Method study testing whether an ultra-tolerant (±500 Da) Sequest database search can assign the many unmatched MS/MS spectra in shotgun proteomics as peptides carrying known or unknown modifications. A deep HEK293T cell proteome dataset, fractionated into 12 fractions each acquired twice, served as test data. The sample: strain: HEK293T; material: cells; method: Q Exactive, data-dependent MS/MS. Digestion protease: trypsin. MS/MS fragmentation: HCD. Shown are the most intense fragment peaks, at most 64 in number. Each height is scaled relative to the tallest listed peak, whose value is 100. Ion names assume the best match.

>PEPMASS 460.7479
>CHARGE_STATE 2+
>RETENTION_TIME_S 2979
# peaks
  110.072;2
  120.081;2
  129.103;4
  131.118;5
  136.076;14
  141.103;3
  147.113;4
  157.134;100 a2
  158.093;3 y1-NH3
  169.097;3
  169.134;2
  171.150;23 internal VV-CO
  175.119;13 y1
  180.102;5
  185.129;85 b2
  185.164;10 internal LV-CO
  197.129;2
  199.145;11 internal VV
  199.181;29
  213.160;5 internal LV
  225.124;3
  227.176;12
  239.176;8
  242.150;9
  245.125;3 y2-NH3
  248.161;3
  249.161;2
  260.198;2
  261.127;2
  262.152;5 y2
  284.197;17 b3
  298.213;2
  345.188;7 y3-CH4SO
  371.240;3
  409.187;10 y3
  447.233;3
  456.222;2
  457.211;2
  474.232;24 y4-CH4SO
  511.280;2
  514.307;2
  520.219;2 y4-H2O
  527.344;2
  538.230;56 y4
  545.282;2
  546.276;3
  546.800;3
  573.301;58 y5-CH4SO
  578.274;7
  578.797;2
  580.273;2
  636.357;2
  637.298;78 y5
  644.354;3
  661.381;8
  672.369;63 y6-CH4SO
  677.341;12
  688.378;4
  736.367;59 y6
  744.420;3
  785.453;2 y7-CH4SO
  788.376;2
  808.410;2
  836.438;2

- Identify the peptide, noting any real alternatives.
  #1 ALVVEM(ox)SR [0.99]

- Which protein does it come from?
  RNA-binding protein 14 (RBM14, Q96PK6), residues 65 to 72.

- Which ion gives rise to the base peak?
  The annotation at m/z 157.134 is a2, which stands for the first 2 residues (AL), charge 1+, minus CO.